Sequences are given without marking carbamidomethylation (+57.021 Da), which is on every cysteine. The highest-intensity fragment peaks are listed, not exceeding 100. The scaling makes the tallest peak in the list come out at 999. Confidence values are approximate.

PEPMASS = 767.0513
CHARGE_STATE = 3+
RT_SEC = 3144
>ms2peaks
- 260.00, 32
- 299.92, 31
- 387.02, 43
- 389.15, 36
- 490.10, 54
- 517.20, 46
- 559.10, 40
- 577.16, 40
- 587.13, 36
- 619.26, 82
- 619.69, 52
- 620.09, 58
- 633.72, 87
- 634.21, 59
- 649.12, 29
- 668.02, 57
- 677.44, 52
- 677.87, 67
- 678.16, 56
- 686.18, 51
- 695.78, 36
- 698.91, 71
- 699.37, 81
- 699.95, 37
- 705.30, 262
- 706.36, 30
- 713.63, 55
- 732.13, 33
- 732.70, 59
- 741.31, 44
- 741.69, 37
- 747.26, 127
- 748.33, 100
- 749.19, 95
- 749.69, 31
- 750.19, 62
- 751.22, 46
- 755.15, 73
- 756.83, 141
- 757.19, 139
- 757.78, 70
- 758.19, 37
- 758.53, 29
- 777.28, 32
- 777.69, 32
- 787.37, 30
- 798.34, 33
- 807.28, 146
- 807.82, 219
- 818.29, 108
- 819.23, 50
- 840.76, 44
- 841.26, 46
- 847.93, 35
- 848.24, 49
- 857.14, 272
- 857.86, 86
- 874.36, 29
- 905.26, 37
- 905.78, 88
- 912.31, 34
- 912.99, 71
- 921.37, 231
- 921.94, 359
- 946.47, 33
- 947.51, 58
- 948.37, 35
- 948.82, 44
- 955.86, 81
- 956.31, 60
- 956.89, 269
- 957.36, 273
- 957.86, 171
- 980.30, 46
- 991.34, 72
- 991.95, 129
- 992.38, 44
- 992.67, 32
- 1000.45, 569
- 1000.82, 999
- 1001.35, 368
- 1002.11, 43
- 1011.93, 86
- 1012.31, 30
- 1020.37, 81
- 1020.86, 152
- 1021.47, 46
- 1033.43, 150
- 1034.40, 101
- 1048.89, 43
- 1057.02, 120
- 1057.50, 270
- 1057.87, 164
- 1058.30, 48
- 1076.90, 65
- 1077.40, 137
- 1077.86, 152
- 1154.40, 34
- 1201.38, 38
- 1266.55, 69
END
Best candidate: GEISAEVTSAHALSQAQETELK (0.99)
Modifications: none
Formula: C96H159N27O38
Calculated monoisotopic mass: 2298.1339 Da
Precursor mass error: -0.8 ppm
Intensity explained: 43%
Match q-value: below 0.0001
Precursor neutral mass: 2298.132 Da
Fragment assignments: y2 at 260.00 | b3 at 299.92 | b4 at 387.02 | y3 at 389.15 | y4 at 490.10 | b6 at 587.13 | y5 at 619.26 | b13^2 at 633.72 | b7 at 686.18 | b15^2 at 741.31 | y6 at 747.26 | y14^2 at 756.83 | b8 at 787.37 | y15^2 at 807.82 | y7 at 818.29 | y7 isotope at 819.23 | y16^2 at 857.14 | b9 at 874.36 | b18^2 at 905.78 | y17^2 at 921.94 | y8 at 946.47 | b19^2 at 955.86 | y18^2 at 957.36 | y19^2 at 1000.82 | b20-NH3^2 or b20-H2O^2 at 1011.93 | b20^2 at 1020.86 | y9 at 1033.43 | y9 isotope at 1034.40 | y20^2 at 1057.50 | b21^2 at 1077.40 | b13 at 1266.55

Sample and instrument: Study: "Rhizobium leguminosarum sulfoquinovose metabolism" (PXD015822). Source species: Rhizobium cf. leguminosarum. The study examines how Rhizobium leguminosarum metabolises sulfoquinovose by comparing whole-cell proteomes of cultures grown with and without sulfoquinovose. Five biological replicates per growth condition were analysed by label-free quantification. Sample conditions: material: whole cell lysate; treatment: sulfoquinovose. Proteolytic enzyme: trypsin. The measurements used LTQ Orbitrap Elite as the mass spectrometer and CID for fragmentation. The fragment scans are low resolution (about ±0.5 m/z).